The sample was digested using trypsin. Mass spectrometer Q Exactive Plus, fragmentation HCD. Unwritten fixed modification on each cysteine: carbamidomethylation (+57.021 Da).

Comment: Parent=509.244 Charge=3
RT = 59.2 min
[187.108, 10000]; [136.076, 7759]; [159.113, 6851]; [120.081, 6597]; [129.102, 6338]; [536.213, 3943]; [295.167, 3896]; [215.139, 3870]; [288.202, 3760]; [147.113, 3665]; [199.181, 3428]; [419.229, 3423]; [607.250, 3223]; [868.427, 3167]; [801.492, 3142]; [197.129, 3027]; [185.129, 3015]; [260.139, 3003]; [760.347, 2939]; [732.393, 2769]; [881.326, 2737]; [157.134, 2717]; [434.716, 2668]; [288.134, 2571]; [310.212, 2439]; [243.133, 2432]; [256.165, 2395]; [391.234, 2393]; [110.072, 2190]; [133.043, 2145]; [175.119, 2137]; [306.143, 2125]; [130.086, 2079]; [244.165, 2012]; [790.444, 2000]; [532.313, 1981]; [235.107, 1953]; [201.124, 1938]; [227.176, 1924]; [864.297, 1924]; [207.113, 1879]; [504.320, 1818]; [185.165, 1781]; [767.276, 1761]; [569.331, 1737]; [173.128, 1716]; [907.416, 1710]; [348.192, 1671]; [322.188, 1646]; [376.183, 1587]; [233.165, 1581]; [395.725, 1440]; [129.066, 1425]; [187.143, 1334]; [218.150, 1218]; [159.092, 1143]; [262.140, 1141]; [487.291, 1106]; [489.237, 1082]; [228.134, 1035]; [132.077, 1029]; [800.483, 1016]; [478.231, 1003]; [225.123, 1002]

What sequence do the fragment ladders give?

The neutral mass of the precursor (m/z 509.244, 3+) is 1524.710 Da.

y series, C-terminal residue first, counted from water plus a proton (19.018):
y1 147.113: +128.095 = K
y2 262.140: +115.027 = D
y3 376.183: +114.043 = N
y4 536.213: +160.030 = C(+57.02)
y5 607.250: +71.037 = A
y6 767.276: +160.026 = C(+57.02)
y7 881.326: +114.050 = N
Intact peptide (MH+) less the final y ion: 644.39 = an open gap

The b series goes from the N-terminus, and its starting value is a proton (1.007):
b2 185.129: +184.122 = a mass that would fit A + L/I
b3 256.165: +71.036 = A
b4 419.229: +163.064 = Y
b5 532.313: +113.084 = L/I

Joining the ladders at b 532.313 and y 881.326: 113.09 = L/I

Partial sequence: [184.122]AYLLNCACNDK. Leu and Ile weigh the same, so both are written L.

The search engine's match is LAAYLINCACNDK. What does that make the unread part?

184.122: LA, 184.121 by calculation
The peptide's calculated mass is 1524.706 Da.

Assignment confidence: 99%
Marked peaks: y1 +K = 147.113; y2 +D = 262.140; y3 +N = 376.183; y4 +C = 536.213; y5 +A = 607.250; y6 +C = 767.276; y7 +N = 881.326; b2 +LA = 185.129; b3 +A = 256.165; b4 +Y = 419.229; b5 +L = 532.313; y1-H2O = 129.102; y1-NH3 = 130.086; y7-NH3 = 864.297; a2 = 157.134; a4 = 391.234; a5 = 504.320; int AAY = 306.143; int AYL = 348.192; C(cam) immonium = 133.043; Y immonium = 136.076